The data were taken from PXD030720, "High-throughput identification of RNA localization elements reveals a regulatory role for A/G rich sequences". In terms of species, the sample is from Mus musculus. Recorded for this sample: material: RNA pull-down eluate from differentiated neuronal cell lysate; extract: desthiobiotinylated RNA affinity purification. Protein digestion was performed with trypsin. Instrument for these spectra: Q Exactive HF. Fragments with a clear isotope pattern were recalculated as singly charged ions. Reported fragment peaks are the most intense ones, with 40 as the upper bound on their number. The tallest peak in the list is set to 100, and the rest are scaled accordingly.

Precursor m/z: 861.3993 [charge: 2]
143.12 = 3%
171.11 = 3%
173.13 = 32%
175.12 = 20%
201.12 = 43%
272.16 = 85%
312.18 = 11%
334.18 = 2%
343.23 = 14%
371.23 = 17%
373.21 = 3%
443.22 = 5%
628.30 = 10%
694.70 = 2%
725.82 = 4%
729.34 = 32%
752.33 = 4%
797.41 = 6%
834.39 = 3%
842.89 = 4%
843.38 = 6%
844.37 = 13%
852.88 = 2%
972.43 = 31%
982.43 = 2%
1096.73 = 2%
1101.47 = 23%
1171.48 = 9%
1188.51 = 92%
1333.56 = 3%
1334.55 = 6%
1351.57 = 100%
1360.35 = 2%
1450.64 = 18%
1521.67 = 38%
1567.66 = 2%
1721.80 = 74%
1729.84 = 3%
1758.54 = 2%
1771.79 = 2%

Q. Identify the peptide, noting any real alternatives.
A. TVAVYSEQDTGQMHR [confident]

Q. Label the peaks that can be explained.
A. y11 = 1351.57 | y10 = 1188.51 | b3 = 272.16 | prec = 1721.80 | b2 = 201.12 | y13 = 1521.67 | y6 = 729.34 | a2 = 173.13 | y8 = 972.43 | y9 = 1101.47 | y1 = 175.12 | y12 = 1450.64 | b4 = 371.23 | a4 = 343.23 | y7 = 844.37 | y2 = 312.18 | y5 = 628.30 | y10-NH3 = 1171.48 | y11-NH3 = 1334.55 | y3 = 443.22 | y13-H2O^2 = 752.33 | y12^2 = 725.82 | int. VA-CO = 143.12 | y11-H2O = 1333.56 | int. VA = 171.11 | int. AVY = 334.18

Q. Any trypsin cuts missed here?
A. Count: 0.

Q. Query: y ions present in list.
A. y1, y2, y3, y5, y6, y7, y8, y9, y10, y11, y12 and y13.

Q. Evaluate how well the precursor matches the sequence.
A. theoretical_mz=861.3992; error=+0.1 ppm.

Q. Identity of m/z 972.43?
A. m/z 972.43 represents y8, namely the last 8 residues (QDTGQMHR), charge 1+.